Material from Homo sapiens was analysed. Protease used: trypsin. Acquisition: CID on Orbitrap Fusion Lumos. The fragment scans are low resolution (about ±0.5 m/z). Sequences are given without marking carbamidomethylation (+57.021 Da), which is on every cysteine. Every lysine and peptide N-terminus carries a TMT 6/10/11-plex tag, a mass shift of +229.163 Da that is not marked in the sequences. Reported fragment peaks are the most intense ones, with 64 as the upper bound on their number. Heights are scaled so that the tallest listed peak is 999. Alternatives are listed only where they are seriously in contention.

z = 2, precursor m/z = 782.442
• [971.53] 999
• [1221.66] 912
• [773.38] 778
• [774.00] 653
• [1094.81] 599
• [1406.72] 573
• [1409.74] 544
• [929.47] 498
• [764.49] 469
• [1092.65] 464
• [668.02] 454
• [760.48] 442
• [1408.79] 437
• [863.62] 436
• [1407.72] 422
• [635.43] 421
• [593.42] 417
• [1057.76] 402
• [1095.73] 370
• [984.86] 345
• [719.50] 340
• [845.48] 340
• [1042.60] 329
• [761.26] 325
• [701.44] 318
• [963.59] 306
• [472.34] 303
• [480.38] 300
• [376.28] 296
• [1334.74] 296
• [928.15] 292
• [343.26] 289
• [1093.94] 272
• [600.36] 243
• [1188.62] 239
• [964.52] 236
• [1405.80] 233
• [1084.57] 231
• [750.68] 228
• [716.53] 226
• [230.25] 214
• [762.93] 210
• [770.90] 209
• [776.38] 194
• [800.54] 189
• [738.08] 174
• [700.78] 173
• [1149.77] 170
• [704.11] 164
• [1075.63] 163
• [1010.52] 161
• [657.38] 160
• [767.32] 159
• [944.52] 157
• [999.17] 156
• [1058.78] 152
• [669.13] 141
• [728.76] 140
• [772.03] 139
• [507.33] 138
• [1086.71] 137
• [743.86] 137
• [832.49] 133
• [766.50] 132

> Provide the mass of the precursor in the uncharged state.
Subtract 1.00728 from the m/z and multiply the result by 2: 1562.869 Da.

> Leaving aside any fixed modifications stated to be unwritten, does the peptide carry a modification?
No, none to report.

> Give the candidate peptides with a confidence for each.
LEQTVEQMK (confidence 0.99)

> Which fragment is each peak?
376.28 -> y1 | 507.33 -> y2 | 635.43 -> y3 | 764.49 -> y4 | 863.62 -> y5 | 1092.65 -> y7 | 1221.66 -> y8 | 343.26 -> b1 | 472.34 -> b2 | 600.36 -> b3 | 701.44 -> b4 | 800.54 -> b5 | 929.47 -> b6 | 1057.76 -> b7 | 1188.62 -> b8 | 1075.63 -> y7-NH3 | 773.38 -> precursor-H2O^2 | 1058.78 -> b7+i

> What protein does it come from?
Calcium-binding and coiled-coil domain-containing protein 2 (CALCOCO2, Q13137), residues 282 to 290.

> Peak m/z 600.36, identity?
Assignment for m/z 600.36: b3, i.e. the first 3 residues (LEQ), charge 1+.

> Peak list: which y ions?
y1, y2, y3, y4, y5, y7 and y8.

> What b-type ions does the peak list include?
b1, b2, b3, b4, b5, b6, b7 and b8.